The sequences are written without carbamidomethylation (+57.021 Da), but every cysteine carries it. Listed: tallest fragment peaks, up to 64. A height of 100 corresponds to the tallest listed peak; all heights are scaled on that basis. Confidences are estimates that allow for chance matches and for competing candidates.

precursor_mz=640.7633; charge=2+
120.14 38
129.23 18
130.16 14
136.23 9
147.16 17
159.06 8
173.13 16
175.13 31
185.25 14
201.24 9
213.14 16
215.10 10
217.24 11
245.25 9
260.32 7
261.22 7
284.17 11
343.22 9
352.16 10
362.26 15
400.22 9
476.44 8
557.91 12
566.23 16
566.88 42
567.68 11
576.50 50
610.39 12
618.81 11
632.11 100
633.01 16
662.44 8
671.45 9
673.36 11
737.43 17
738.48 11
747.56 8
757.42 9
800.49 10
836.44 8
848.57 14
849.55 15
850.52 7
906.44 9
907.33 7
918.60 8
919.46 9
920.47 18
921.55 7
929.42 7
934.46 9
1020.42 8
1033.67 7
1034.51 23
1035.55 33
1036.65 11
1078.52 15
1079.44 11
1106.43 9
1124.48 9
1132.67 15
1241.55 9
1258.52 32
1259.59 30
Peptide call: EAEEEFWYR and a sodium ion in place of a proton (+21.982 Da), position not fixed by the fragments, probable
Source protein: NADH dehydrogenase [ubiquinone] 1 beta subcomplex subunit 9 (NDUFB9, Q9Y6M9)
Neutral mass: 1279.512 Da
Annotated peaks:
120.14 38 imm F
129.23 18 unknown
130.16 14 unknown
136.23 9 imm Y
147.16 17 unknown
159.06 8 imm W
173.13 16 a2
175.13 31 y1
185.25 14 unknown
201.24 9 b2
213.14 16 unknown
215.10 10 unknown
217.24 11 unknown
245.25 9 unknown
260.32 7 unknown
261.22 7 unknown
284.17 11 unknown
343.22 9 unknown
352.16 10 b3
362.26 15 unknown
400.22 9 unknown
476.44 8 unknown
557.91 12 unknown
566.23 16 unknown
566.88 42 unknown
567.68 11 unknown
576.50 50 y8^2
610.39 12 b5
618.81 11 unknown
632.11 100 precursor-H2O^2
633.01 16 unknown
662.44 8 unknown
671.45 9 y4
673.36 11 unknown
737.43 17 unknown
738.48 11 unknown
747.56 8 unknown
757.42 9 b6
800.49 10 y5
836.44 8 unknown
848.57 14 unknown
849.55 15 unknown
850.52 7 unknown
906.44 9 unknown
907.33 7 unknown
918.60 8 unknown
919.46 9 unknown
920.47 18 unknown
921.55 7 unknown
929.42 7 y6
934.46 9 unknown
1020.42 8 unknown
1033.67 7 unknown
1034.51 23 unknown
1035.55 33 unknown
1036.65 11 unknown
1078.52 15 unknown
1079.44 11 unknown
1106.43 9 b8
1124.48 9 unknown
1132.67 15 unknown
1241.55 9 unknown
1258.52 32 unknown
1259.59 30 unknown

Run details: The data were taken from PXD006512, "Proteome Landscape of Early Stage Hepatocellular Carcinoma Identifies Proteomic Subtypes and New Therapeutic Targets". The sample was taken from Homo sapiens. Proteomic profiling of tumor and paired non-tumor liver tissues from patients with early-stage hepatocellular carcinoma, used to define proteomic subtypes with different clinical outcomes and candidate therapeutic targets. Each sample was pre-fractionated and analysed label-free. Enzyme used for proteolysis: trypsin. Setup: Orbitrap Fusion, HCD. MS2 resolution: low (0.5 m/z tolerance).